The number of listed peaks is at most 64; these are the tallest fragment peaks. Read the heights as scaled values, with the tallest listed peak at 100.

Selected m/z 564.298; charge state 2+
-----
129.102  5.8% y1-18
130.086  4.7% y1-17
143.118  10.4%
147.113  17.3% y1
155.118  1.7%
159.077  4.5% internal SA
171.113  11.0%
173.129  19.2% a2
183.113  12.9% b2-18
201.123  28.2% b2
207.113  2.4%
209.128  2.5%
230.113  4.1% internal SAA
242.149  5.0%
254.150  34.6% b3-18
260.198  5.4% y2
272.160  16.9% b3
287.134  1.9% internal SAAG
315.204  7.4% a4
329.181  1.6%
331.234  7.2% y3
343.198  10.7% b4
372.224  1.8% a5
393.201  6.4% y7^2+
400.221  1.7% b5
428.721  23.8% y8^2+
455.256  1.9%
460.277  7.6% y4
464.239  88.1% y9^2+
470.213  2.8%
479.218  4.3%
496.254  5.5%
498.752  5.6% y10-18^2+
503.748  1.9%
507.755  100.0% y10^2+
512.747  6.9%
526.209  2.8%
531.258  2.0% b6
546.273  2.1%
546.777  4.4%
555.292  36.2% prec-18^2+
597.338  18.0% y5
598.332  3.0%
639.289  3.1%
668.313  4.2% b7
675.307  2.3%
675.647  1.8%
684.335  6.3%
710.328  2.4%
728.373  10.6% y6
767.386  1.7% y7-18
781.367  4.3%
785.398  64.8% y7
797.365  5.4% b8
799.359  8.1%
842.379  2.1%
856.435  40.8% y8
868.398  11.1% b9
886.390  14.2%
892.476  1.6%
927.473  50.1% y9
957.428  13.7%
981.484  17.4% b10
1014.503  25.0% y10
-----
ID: LSAAGMHEALK
Chance of being right: 99%
PTMs: none
Molecular formula: C48H82N14O15S
Matched intensity: 84%
Bonds covered: 10 of 10
Measured neutral mass: 1126.581 Da

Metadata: Fragmentation was done with HCD. Material: synthetic peptides.